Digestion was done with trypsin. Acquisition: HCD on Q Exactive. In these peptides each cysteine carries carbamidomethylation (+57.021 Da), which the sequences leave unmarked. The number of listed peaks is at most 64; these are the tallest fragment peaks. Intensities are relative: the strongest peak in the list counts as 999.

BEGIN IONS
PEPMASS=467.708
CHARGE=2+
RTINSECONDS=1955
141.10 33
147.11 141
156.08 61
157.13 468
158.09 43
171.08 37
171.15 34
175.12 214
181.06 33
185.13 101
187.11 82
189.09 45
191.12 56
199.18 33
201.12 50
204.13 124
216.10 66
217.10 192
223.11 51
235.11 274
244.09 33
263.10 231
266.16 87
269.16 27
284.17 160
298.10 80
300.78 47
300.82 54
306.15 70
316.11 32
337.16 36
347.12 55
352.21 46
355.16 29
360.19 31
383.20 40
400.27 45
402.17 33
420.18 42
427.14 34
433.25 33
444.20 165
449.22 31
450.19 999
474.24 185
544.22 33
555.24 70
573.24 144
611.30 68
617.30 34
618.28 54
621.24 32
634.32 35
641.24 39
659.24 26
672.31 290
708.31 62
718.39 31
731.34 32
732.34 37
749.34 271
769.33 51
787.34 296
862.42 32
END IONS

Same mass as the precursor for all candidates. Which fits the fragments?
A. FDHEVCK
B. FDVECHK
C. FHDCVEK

Selected: B, FDVECHK. Ion matches (b and y): 4 for A, 7 for B and 2 for C.

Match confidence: 99%
Annotation: {"y1": 147.11, "y2": 284.17, "y3": 444.20, "y4": 573.24, "y5": 672.31, "y6": 787.34, "b2": 263.10, "y2-H2O": 266.16, "y4-H2O": 555.24, "y6-H2O": 769.33, "a2": 235.11, "int(ECH)": 427.14}